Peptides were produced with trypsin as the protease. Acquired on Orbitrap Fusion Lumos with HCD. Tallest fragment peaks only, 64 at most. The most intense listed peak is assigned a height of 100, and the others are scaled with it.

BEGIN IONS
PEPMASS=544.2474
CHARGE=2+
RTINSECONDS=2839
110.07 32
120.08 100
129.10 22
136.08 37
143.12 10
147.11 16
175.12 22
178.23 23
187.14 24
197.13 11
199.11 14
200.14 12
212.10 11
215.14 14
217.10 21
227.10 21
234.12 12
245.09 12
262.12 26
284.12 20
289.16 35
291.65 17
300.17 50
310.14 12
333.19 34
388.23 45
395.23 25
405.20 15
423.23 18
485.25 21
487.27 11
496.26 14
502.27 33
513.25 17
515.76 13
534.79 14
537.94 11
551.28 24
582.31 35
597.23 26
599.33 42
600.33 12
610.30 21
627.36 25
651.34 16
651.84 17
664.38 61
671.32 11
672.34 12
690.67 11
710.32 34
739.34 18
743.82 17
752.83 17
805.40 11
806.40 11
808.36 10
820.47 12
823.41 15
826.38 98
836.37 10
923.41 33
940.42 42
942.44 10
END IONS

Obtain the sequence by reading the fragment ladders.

The 2+ precursor ion, m/z 544.2474, has neutral mass 1086.480 Da.

y series, C-terminal end first, starting from the mass of water plus a proton (19.018):
y1 147.11: +128.09 = K
y2 333.19: +186.08 = W
y3 496.26: +163.07 = Y
y4 610.30: +114.04 = N
y5 739.34: +129.04 = E
y6 826.38: +87.04 = S
y7 940.42: +114.04 = N
Delta mass, final y ion to intact peptide (MH+): 147.07 = F

Peptide matched to the spectrum: FNSENYWK, computed mass 1086.477 Da.

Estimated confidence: 99%
Peak annotations:
- 120.08: imm F
- 826.38: y6
- 940.42: y7
- 136.08: imm Y
- 333.19: y2
- 262.12: b2
- 129.10: y1-H2O
- 610.30: y4
- 739.34: y5
- 147.11: y1
- 496.26: y3
- 234.12: a2
- 245.09: b2-NH3
- 808.36: y6-H2O